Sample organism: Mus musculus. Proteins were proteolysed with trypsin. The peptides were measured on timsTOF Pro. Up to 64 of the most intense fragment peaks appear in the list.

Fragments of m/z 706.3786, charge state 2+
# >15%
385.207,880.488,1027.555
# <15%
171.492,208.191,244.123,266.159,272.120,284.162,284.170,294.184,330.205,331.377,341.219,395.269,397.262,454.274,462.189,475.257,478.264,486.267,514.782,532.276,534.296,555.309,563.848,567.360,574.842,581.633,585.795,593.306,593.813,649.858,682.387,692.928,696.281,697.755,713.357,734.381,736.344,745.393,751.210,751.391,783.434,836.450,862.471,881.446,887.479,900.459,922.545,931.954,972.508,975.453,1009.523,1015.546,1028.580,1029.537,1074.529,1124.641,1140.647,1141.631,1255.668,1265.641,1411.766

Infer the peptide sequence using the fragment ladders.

Given a precursor m/z of 706.3786 and a charge of 2+, the neutral mass equals 1410.743 Da.

y ions: C-terminus first, starting mass water plus a proton (19.018):
y2 284.170: +265.152 = a mass that would fit H + K
y4 454.274: +170.104 = a mass that would fit A + V, or G + L/I
y5 567.360: +113.086 = L/I
y6 682.387: +115.027 = D
y7 783.434: +101.047 = T
y8 880.488: +97.054 = P
y9 1027.555: +147.067 = F
y10 1140.647: +113.092 = L/I
y11 1255.668: +115.021 = D
Step from the final y ion to the whole peptide (MH+): 156.08 = V with the terminal +57.02

Stepping through the b ions from the N-terminus, beginning from a proton (1.007):
b2 272.120: +271.113 = a mass that would fit D + R
b3 385.207: +113.087 = L/I
b4 532.276: +147.069 = F
b 1265.641: +733.365 = a stretch that the mass alone does not identify
The whole peptide (MH+ - H2O) lies 128.10 above the last b ion, matching K

From b 1265.641, y 284.170 and the neutral mass: 137.05 = H

So far the sequence reads (cam)-VDLFPTDL<170.104>HK, with masses in place of the unread parts. Read L as L or I.

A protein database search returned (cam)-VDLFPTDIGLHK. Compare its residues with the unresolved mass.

- GL: calculated 170.106, observed 170.104
Peptide mass: 1410.751 Da (calculated).

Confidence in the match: 90%
Assignments: 266.159 y_2-H2O | 272.120 b_2 | 284.170 y_2 | 385.207 b_3 | 454.274 y_4 | 532.276 b_4 | 567.360 y_5 | 682.387 y_6 | 783.434 y_7 | 862.471 y_8-H2O | 880.488 y_8 | 1027.555 y_9 | 1140.647 y_10 | 1255.668 y_11 | 1265.641 b_11